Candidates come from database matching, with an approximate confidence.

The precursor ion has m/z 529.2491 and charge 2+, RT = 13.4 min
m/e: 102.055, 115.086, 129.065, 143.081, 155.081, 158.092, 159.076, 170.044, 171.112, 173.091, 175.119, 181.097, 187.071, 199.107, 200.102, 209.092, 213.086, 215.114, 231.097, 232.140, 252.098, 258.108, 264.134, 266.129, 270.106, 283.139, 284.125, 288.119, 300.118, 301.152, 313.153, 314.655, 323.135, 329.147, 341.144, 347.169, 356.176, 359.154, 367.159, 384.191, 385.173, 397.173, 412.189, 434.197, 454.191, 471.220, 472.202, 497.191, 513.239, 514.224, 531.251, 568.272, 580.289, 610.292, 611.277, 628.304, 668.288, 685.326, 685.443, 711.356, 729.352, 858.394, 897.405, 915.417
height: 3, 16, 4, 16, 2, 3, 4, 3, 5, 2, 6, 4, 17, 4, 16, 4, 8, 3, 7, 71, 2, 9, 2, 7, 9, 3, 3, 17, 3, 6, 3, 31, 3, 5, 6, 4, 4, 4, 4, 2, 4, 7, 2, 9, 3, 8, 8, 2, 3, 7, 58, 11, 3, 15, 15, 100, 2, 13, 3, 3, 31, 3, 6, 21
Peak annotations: 102.055: E immonium | 115.086: a2+ | 129.065: internal AG | 143.081: b2+ | 158.092: y1-NH3+ | 159.076: internal GE-CO | 171.112: internal TP-CO | 175.119: y1+ | 181.097: internal TP-H2O | 187.071: internal GE | 199.107: internal TP | 200.102: b3+ | 213.086: internal ET-H2O | 215.114: y2-NH3+ | 231.097: internal ET | 232.140: y2+ | 258.108: internal AGE | 266.129: y5++ | 270.106: internal GET-H2O | 288.119: internal GET | 300.118: internal PSD | 301.152: a4+ | 314.655: y6++ | 329.147: b4+ | 347.169: y3+ | 356.176: y7-H2O++ | 359.154: internal AGET | 385.173: internal GETP | 397.173: internal PPSD | 434.197: y4+ | 454.191: internal PPSDG | 513.239: y5-H2O+ | 514.224: y5-NH3+ | 531.251: y5+ | 610.292: y6-H2O+ | 611.277: y6-NH3+ | 628.304: y6+ | 729.352: y7+ | 858.394: y8+ | 897.405: y9-H2O+ | 915.417: y9+
Interpretation: AAGETPPSDGR
ID confidence: almost certain
Modified residues: none; Chemical formula: C42H68N14O18; Calculated monoisotopic mass: 1056.4836 Da; Explained intensity: 85%; Cleavages seen: 9 of 10; Measured neutral mass: 1056.484 Da; Order not fixed by the main ion series: none

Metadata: Sampled organism(s): Actinosynnema pretiosum. Experimental condition: strain: ATCC 31280; material: mycelium cell lysate; genotype: wild type; extract: photoaffinity probe pull-down, streptavidin enrichment; tmt mix: dead-YNE control probe (126) and QG-YNE AP-3 probe (127). The digesting enzyme was trypsin. Recorded with HCD fragmentation (instrument: Orbitrap Fusion Lumos).